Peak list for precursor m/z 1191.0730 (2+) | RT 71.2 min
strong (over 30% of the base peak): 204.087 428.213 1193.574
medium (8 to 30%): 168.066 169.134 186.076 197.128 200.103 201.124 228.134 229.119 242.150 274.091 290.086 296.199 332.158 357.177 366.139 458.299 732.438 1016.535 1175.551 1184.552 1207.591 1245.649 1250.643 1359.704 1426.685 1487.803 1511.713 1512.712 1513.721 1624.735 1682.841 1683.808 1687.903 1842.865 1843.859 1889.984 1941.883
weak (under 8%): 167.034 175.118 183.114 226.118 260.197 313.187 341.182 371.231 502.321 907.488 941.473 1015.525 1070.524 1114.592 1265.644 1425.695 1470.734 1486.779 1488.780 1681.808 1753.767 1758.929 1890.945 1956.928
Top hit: DLQAIC(cam)GLSC(cam)DELSSMVLELK 90%
Error: -0.4 ppm | Matched intensity: 14% | Backbone bonds with an ion: 6 of 20 | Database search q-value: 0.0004 | Protein match: Thrombospondin-1 (Thbs1, P35441) | Residues: 265-285 | Neutral mass: 2380.131 Da
Marked peaks:
| m/z | ion |
|---|---|
| 260.197 | y2 |
| 502.321 | y4 |
| 732.438 | y6 |
| 229.119 | b2 |
| 357.177 | b3 |
| 428.213 | b4 |
| 371.231 | y3-H2O |
| 1245.649 | y11-H2O |
| 201.124 | a2 |

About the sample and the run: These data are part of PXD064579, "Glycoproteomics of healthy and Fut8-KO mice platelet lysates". Organism of origin: Mus musculus. Conditions of this sample: material: platelet lysate; extract: HILIC glycopeptide enrichment of tryptic peptides. The peptides result from digestion with trypsin. Which instrument and fragmentation? Orbitrap Exploris 480 and HCD.